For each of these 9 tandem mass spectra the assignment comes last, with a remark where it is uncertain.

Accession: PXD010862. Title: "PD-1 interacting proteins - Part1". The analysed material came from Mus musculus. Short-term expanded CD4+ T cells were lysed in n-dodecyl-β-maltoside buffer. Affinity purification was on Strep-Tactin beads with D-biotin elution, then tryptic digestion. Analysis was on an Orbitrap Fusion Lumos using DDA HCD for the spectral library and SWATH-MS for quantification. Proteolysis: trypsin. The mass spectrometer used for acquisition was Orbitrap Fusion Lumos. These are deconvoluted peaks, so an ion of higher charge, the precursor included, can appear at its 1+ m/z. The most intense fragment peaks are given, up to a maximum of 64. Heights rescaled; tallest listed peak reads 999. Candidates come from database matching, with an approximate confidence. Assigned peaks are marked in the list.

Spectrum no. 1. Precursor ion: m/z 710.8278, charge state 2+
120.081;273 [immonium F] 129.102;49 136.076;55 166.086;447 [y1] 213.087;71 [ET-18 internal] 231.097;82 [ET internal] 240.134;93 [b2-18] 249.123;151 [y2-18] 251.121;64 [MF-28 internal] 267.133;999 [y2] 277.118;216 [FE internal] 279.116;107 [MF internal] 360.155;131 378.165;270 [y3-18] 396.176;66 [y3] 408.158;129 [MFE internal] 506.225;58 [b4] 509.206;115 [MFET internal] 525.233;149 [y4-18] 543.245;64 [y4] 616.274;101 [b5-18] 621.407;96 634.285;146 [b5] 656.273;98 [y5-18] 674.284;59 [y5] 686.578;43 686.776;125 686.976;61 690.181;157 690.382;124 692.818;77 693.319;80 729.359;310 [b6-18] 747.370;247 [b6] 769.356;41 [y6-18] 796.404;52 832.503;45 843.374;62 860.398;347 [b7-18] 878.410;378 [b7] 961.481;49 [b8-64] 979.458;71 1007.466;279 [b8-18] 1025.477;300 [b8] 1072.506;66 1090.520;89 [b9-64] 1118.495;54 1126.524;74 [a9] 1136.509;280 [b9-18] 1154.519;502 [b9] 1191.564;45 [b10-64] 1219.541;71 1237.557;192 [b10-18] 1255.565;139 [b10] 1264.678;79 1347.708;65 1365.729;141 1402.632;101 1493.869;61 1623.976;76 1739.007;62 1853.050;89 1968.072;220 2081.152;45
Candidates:
  EKM[+15.9949]TQIMFETF, probability 0.99
Stretches of unproven order: E1-T4

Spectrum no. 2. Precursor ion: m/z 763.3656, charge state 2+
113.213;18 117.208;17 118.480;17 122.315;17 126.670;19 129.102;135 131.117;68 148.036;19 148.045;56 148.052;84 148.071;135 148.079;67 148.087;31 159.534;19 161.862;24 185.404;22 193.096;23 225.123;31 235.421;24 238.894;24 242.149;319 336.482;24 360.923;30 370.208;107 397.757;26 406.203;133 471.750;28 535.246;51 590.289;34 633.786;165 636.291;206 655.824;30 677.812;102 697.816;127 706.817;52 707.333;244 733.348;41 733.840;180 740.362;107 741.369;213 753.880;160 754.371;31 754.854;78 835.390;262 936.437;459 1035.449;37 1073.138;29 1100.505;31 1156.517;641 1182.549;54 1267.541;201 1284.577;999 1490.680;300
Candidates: no reliable match

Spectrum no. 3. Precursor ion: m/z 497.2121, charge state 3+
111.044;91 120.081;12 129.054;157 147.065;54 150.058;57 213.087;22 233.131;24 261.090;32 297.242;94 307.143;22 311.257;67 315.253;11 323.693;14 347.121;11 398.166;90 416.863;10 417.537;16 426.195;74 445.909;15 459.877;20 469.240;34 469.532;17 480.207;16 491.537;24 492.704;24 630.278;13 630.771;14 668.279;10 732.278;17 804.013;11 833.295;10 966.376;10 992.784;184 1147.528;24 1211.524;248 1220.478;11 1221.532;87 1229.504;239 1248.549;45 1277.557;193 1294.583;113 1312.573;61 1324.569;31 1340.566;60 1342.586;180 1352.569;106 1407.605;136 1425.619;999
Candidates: not identified

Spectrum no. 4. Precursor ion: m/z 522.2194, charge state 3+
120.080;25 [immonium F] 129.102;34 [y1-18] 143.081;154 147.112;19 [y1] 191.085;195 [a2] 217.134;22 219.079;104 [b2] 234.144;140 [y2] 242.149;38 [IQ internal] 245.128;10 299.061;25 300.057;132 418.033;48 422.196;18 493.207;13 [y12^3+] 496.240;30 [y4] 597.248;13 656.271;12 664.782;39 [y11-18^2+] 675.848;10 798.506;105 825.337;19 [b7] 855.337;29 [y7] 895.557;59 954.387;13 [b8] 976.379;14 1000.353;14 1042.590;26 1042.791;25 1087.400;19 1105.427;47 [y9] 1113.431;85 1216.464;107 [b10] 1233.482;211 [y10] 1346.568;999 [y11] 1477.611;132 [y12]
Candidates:
  SMIQEVDEDFDSK + a sodium ion in place of a proton (+21.982 Da) (site open), probability 0.90
From protein: EF-hand domain-containing protein D2 (Efhd2, Q9D8Y0) | Position in protein: 135-147

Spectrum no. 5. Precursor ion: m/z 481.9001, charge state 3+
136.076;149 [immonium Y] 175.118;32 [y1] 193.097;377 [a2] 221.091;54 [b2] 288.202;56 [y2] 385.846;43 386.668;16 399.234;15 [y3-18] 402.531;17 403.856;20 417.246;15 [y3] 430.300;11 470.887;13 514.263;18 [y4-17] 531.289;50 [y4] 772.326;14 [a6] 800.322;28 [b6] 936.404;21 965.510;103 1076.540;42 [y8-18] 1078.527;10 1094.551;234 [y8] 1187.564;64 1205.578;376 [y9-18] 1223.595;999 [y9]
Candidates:
  GYEEWLLNEIR, carrying a sodium ion in place of a proton (+21.982 Da) at an undetermined site, probability 0.90

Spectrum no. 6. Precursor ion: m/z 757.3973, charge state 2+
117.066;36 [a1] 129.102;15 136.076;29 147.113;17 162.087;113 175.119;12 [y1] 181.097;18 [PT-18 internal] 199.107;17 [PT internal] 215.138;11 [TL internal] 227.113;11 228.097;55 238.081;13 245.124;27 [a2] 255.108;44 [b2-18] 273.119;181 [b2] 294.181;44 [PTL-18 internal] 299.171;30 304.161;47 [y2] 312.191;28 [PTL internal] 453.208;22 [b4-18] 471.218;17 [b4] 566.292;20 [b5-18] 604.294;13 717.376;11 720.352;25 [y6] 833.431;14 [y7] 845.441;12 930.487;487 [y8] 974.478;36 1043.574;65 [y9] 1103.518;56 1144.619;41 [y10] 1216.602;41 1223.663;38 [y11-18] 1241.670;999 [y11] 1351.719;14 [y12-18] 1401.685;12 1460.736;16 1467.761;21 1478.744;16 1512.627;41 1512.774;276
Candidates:
  [+57.0215]-SQPTLPISTIDER, probability 0.70
  something else, probability 0.30

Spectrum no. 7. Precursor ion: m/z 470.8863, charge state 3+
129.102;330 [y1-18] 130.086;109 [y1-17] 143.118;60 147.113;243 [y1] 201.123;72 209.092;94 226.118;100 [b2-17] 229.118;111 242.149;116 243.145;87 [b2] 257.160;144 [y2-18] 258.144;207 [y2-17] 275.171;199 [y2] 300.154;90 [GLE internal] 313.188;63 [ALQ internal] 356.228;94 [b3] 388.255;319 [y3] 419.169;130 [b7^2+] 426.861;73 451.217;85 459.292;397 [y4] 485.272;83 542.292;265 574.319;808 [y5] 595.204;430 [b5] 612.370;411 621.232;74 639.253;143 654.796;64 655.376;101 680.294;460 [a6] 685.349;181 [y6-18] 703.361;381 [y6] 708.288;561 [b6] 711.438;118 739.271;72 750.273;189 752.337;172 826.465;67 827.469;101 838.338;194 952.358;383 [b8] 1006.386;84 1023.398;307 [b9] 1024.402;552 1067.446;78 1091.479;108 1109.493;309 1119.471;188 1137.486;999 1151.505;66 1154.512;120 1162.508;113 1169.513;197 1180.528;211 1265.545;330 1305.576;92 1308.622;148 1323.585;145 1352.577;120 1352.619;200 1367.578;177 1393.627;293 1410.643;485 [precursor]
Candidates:
  NKLEGLEDALQK with an iron(III) ion in place of three protons (+52.911 Da); the site is not settled, probability 0.90

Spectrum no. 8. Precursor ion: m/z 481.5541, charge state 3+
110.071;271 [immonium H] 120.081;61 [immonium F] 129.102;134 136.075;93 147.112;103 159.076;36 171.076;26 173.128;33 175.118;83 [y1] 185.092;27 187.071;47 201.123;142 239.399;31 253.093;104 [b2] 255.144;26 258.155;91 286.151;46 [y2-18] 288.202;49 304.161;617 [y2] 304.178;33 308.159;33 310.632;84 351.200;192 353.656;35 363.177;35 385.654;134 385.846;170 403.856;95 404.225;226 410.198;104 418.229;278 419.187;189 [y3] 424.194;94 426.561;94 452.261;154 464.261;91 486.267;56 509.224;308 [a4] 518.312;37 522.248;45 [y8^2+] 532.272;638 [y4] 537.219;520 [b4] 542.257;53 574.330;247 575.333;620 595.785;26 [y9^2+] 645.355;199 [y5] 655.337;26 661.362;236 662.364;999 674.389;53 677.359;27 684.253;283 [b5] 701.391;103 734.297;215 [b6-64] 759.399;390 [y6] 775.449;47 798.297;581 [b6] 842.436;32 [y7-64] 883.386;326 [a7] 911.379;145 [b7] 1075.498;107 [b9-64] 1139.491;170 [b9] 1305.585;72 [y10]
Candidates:
  HDFHM[+15.9949]NILDT[+27.9949]R, probability 0.90
From protein: Programmed cell death protein 1 (Pdcd1, Q02242) | Position in protein: 104-114 | Stretches of unproven order: none

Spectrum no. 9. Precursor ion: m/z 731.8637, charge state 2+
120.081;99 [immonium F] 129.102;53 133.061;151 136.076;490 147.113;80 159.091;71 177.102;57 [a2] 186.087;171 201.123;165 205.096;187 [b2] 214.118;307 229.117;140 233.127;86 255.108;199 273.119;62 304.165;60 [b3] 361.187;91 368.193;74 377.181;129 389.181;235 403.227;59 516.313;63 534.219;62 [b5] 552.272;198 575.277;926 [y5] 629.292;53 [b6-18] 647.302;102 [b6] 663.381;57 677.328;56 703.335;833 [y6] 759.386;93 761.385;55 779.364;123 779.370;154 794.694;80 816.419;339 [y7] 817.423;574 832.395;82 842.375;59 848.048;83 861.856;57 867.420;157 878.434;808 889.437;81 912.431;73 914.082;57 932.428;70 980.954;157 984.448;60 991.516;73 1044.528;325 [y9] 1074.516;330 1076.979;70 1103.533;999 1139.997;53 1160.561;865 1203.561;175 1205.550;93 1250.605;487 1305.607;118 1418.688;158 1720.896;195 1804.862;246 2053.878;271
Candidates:
  GFVDDIIQPS[+27.9949]STR, probability 0.40
  GFVDDIIQPSS[+27.9949]TR, probability 0.40
  GFVDDIIQPSST[+27.9949]R, probability 0.05
From protein: Propionyl-CoA carboxylase beta chain, mitochondrial (Pccb, Q99MN9) | Position in protein: 502-514